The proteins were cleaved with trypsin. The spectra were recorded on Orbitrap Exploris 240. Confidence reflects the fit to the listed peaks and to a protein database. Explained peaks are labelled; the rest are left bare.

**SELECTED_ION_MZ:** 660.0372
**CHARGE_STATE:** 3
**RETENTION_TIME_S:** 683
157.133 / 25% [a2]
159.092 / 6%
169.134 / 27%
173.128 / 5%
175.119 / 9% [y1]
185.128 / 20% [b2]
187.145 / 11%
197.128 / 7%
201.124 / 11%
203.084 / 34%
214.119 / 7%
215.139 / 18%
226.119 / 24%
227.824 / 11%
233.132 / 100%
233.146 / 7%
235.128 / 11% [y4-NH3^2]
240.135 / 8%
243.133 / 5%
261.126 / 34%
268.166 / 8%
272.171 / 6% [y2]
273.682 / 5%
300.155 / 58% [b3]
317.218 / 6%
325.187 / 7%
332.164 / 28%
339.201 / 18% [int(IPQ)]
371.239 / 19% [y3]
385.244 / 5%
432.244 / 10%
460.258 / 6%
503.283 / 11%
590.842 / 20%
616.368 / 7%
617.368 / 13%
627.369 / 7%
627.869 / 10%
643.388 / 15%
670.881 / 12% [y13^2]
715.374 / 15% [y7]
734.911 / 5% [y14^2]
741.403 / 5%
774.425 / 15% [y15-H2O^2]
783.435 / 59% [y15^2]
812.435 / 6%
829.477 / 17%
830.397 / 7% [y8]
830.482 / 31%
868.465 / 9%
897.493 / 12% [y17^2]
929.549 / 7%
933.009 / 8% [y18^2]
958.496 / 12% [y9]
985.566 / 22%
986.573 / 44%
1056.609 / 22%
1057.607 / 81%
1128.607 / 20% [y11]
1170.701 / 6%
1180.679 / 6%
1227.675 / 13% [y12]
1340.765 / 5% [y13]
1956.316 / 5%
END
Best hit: LADIPQIVGIKDATGDVPR (confidence 0.99)
Modifications: none | Molecular formula: C87H148N24O28 | Calculated mass: 1977.0895 Da | Error: +0.1 ppm | Matched intensity: 32% | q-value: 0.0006 | Residues the ladder does not order: G9-I10, A13-D16
Probably co-isolated: M[Oxidation]IAGVNVLADAVK (2+), giving b2 261.126, y3 317.218, b3 332.164, y4 432.244, y5 503.283, y6 616.368, y8 829.477, y10 985.566, y11 1056.609